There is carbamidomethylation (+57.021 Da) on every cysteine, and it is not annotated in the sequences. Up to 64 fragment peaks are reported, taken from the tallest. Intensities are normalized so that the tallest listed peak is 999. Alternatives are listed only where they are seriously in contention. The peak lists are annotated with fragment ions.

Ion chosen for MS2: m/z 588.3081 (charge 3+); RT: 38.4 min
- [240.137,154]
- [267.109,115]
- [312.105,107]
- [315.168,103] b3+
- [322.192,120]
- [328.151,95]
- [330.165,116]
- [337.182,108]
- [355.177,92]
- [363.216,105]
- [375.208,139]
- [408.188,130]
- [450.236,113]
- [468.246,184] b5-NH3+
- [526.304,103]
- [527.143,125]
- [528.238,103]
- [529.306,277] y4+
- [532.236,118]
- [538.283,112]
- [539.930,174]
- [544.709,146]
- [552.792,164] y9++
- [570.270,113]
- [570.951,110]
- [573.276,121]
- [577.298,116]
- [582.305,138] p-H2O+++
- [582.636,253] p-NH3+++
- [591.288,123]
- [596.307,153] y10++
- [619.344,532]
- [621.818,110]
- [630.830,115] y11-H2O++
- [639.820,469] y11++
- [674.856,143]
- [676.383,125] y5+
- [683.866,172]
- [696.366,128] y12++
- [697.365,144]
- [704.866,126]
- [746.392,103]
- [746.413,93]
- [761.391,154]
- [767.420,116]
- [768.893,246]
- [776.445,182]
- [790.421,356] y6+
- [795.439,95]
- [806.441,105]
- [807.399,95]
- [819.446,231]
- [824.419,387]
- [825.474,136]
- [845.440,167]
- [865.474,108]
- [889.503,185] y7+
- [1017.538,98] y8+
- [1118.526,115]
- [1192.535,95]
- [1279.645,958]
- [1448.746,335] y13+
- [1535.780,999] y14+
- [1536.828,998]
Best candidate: LNSGISSSQVNFPEKR
Estimated confidence: confident, 99%
Other contenders: none
Modified residues: none; Calculated monoisotopic mass: 1761.9010 Da; Precursor error: +0.9 ppm; Bonds covered: 11 of 15; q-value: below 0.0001; Measured neutral mass: 1761.902 Da; Residues whose order the peaks leave open: L1-N2, P13-R16

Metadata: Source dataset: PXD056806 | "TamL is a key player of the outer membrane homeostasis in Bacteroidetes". The sample material stems from Flavobacterium johnsoniae. Sample details: medium: CYE medium. Proteins were cut into peptides with trypsin. Spectrometer: timsTOF Pro.